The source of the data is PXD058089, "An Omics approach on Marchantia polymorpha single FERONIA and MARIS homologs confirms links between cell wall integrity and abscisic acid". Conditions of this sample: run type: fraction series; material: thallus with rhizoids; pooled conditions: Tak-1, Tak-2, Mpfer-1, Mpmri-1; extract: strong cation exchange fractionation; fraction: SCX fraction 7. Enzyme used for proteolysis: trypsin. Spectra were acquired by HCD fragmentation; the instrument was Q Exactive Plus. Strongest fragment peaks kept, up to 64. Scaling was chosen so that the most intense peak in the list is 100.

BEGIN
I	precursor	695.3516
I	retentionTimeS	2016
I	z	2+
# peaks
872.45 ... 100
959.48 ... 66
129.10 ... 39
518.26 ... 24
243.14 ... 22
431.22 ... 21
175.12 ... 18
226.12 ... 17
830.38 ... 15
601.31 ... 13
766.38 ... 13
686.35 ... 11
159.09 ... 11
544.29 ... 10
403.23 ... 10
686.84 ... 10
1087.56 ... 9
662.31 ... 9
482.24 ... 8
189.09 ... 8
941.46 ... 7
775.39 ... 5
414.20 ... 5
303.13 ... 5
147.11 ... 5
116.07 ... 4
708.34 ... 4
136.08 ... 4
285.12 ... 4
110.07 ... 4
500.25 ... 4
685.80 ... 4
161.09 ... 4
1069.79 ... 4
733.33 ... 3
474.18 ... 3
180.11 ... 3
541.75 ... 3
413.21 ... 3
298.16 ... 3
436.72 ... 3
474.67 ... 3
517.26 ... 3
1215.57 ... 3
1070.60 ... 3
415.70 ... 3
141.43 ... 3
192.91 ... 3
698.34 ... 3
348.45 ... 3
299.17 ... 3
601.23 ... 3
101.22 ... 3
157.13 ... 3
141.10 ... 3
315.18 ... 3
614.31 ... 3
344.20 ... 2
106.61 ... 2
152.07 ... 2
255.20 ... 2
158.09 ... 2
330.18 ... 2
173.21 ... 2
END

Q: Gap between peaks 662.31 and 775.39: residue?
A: A residue mass of 113.08, that of leucine or isoleucine (L/I), matches the observed gap of 113.08.

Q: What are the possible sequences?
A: STNKSPLGSDLDR - near certain

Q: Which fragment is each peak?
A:
- y1-NH3, 158.09
- a2, 161.09
- y1, 175.12
- b2, 189.09
- int(NK), 243.14
- b3-H2O, 285.12
- b3, 303.13
- int(NKS), 330.18
- y3, 403.23
- b4-H2O, 413.21
- b4-NH3, 414.20
- b4, 431.22
- b9++, 436.72
- b5-H2O, 500.25
- b5, 518.26
- y10++, 544.29
- y11++, 601.31
- y6, 662.31
- parent-H2O++, 686.35
- parent-NH3++, 686.84
- y7, 775.39
- b9, 872.45
- y9, 959.48
- y10, 1087.56
- b12, 1215.57

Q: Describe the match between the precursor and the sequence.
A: Theory gives m/z 695.3521; the error is then -0.7 ppm.

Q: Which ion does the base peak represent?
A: The peak at m/z 872.45 is b9: the first 9 residues (STNKSPLGS), charge 1+.

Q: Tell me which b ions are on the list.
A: b2, b3, b4, b5, b9 and b12.